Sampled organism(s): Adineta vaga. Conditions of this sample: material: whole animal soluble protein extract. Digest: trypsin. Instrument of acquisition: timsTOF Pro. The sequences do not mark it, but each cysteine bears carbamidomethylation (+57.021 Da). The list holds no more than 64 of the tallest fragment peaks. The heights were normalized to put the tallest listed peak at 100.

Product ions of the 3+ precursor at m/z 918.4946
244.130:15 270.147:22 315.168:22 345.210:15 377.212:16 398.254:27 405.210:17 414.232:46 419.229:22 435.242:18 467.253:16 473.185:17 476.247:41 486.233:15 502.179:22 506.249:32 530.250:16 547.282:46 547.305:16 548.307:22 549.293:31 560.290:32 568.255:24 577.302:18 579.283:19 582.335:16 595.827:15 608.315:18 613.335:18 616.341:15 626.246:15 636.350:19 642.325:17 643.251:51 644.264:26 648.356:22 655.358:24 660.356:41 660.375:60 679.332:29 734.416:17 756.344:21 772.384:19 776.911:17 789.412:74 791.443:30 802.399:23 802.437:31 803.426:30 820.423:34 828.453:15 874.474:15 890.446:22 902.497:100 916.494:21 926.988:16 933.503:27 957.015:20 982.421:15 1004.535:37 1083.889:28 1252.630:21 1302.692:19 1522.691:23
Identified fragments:
244.130 → b3
315.168 → b4
414.232 → b5
419.229 → y4
476.247 → y5
530.250 → y6-NH3
547.282 → y6
577.302 → b6
660.375 → y7
772.384 → y8-NH3
789.412 → y8
802.399 → b9-H2O
820.423 → b9
902.497 → y9
933.503 → b10
1302.692 → y13
Putative peptide: ATAAVYTAAILEYLTAEVLELAGNASK - firm, 99%
Elemental formula: C124H201N29O41; Calculated mass: 2752.4535 Da; Matched intensity: 35%; Bonds covered: 13 of 26; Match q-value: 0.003; Measured neutral mass: 2752.462 Da